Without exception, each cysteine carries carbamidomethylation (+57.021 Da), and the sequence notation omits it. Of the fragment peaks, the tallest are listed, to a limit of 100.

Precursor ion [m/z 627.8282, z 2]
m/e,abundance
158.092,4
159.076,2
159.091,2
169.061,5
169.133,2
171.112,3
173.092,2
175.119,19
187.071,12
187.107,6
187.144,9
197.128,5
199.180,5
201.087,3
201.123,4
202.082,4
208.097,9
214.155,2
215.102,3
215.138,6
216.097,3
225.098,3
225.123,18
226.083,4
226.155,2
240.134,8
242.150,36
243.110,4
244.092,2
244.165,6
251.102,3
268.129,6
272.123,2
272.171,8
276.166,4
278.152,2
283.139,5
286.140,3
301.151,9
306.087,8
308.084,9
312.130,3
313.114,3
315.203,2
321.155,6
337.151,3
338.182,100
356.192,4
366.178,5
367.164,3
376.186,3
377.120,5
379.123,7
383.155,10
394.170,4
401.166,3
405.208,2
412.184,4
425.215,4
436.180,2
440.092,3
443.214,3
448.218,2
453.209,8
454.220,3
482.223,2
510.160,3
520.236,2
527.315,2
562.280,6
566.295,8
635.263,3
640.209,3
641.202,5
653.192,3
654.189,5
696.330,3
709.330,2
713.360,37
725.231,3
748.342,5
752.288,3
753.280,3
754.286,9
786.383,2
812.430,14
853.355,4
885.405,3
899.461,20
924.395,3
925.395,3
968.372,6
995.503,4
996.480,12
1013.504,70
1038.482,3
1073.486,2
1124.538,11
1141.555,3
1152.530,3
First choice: LQNSVFLDYR
Certainty: 99%
Elemental formula: C57H87N15O17 | Precursor error: +1.1 ppm | Share of listed intensity explained: 59% | Backbone bonds with an ion: 9 of 9 | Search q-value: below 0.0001 | Organism: Ruegeria pomeroyi | Precursor neutral mass: 1253.642 Da
Fragment ions:
158.092,y1-NH3+
175.119,y1+
187.107,int(SV)
202.082,int(NS)
214.155,a2+
225.123,b2-NH3+
242.150,b2+
243.110,int(QN)
283.139,int(NSV-H2O)
301.151,int(NSV)
321.155,y2-NH3+
338.182,y2+
356.192,b3+
376.186,int(FLD)
425.215,b4-H2O+
436.180,y3-NH3+
448.218,int(NSVF)
453.209,y3+
562.280,y9-H2O++
566.295,y4+
696.330,y5-NH3+
713.360,y5+
812.430,y6+
899.461,y7+
996.480,y8-NH3+
1013.504,y8+
1124.538,y9-NH3+
1141.555,y9+

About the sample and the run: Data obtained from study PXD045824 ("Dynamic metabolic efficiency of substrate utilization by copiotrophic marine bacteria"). The study's record names Alteromonas macleodii and Ruegeria pomeroyi DSS-3. Sample conditions: strain: DSS-3; material: cells; medium: acetate. Digested with trypsin. MS instrument: Orbitrap Fusion.